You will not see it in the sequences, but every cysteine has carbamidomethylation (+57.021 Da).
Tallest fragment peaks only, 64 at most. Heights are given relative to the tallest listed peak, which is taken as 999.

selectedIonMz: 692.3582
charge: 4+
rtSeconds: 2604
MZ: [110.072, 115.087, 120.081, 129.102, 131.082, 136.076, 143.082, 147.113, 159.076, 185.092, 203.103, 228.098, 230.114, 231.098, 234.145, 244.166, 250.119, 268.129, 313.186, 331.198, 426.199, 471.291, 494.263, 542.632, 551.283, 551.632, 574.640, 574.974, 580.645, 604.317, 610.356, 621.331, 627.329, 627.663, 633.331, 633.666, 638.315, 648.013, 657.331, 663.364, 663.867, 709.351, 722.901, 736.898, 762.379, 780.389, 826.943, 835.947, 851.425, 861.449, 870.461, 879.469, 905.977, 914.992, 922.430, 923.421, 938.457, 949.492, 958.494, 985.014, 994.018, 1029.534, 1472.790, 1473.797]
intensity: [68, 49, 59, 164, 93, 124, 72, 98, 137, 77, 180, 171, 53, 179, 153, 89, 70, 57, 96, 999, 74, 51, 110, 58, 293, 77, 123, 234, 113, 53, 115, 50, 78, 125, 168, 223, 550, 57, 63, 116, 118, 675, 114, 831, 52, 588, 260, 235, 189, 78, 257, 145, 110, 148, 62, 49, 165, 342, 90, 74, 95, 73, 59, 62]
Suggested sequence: KKVDLFEASHLGFPTSASAAASGYPSK (confidence 0.99)
Modified residues: none | Mass error: +0.5 ppm | Matched intensity: 73% | Backbone bonds with an ion: 16 of 26 | Protein match: Transcription factor Gibbin (AHDC1, Q5TGY3) | Position in protein: 1237-1263 | Organism: Homo sapiens | Measured neutral mass: 2765.404 Da | Order not fixed by the main ion series: V3-D4, L5-G12, P14-T15
Marked peaks: 110.072 immonium H, 115.087 int AA-CO, 120.081 immonium F, 129.102 b2^2, 131.082 int AS-CO, 136.076 immonium Y, 143.082 int AA, 147.113 y1, 159.076 int AS, 185.092 int PS, 230.114 int ASA, 234.145 y2, 313.186 y3-H2O, 331.198 y3, 471.291 b4, 494.263 y4, 551.283 y5, 638.315 y6, 663.364 b12^2, 663.867 b12^2+i, 709.351 y7, 736.898 b13^2, 762.379 y8-H2O, 780.389 y8, 826.943 b15-H2O^2, 835.947 b15^2, 851.425 y9, 870.461 b16-H2O^2, 879.469 b16^2, 905.977 b17-H2O^2, 938.457 y10, 949.492 b18-H2O^2, 958.494 b18^2, 985.014 b19-H2O^2, 994.018 b19^2, 1029.534 b20^2, 1472.790 b13, 1473.797 b13+i

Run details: organism=Homo sapiens. Proteolytic enzyme: trypsin. The fragments were produced by HCD.